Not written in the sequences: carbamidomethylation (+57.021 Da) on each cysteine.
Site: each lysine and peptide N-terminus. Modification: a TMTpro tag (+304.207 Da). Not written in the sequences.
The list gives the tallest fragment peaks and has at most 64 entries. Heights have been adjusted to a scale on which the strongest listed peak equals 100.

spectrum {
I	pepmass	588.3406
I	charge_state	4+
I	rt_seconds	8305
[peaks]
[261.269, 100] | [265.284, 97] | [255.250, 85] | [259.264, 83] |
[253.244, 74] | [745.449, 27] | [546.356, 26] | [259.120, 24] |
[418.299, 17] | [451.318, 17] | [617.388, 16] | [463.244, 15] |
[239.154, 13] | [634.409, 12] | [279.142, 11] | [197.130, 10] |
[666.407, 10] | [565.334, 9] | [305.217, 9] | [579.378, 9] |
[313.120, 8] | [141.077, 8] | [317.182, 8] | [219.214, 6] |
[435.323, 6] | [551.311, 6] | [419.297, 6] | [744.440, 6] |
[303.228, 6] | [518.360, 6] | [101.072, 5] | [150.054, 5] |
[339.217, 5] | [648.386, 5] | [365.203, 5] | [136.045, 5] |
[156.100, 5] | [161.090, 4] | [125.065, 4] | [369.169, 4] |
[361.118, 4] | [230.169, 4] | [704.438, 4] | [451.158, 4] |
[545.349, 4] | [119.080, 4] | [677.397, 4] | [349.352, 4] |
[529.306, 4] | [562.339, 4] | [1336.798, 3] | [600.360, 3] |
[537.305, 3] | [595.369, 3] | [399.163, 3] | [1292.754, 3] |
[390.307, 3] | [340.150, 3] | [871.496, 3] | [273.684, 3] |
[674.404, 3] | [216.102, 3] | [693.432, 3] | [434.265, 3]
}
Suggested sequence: LQAQLNELQTQLSQK
Confidence: high, 99%
Formula: C90[13C]14H178N24[15N]4O32 | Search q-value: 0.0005 | Observed mass: 2349.333 Da
Fragment assignments:
b4	745.45
b2	546.36
b1	418.30
y1	451.32
b3	617.39
y3	666.41
y2	579.38
a2	518.36
imm. Q	101.07
b3-NH3	600.36
a1	390.31

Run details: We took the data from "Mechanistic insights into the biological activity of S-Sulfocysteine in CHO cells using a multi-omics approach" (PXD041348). Species: Cricetulus griseus. Conditions of this sample: run type: fraction series; strain: CHO-K1 GS; material: cells; extract: tryptic peptides, high pH reversed-phase fraction; fraction: fraction 4. enzyme=trypsin. Acquisition instrument: timsTOF Pro.